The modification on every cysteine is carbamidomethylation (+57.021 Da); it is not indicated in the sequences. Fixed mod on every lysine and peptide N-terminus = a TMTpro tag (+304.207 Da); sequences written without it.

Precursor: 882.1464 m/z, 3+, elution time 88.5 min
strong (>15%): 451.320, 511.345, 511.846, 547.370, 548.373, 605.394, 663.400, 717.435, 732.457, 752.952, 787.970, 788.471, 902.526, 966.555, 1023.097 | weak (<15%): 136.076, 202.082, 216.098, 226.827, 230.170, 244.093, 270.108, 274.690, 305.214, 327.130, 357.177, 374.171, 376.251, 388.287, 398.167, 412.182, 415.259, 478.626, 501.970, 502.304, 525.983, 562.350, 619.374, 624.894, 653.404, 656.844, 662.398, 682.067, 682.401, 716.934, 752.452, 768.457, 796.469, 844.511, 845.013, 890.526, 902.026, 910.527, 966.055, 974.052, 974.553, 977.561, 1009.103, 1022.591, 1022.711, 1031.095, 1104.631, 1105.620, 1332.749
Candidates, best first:
  SLNLPFELNPGDGAFYGPK (prob. 0.90)
PTMs: only the fixed ones
Molecular formula: C111[13C]14H188N24[15N]4O34
Monoisotopic mass: 2643.4194 Da
Mass error: -0.8 ppm
Bonds covered: 8 of 18
From protein: Threonine--tRNA ligase (thrS, Q6MML0)
Location: 455-473
Protein's organism: Bdellovibrio bacteriovorus
Residues the ladder does not order: S1-N3, P5-E7, L8-N9, P10-F15
Fragment assignments:
mz,ion
136.076,Y immonium
244.093,int. DGA
270.108,int. PGD
274.690,y2^2
305.214,whole tag
327.130,int. PGDG
357.177,int. ELN
374.171,int. PFE
398.167,int. PGDGA
451.320,y1
548.373,y2
605.394,y3
619.374,b3
656.844,y10^2
732.457,b4
768.457,y4
1105.620,b7
1332.749,b9

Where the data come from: Organism: Bdellovibrio bacteriovorus HD100. Conditions of this sample: strain: HD100 and K-12 MG1655; material: cell pellet; genotype: wild type; medium: Ca/HEPES buffer. Proteolysis: trypsin. Spectra from Orbitrap Fusion Lumos.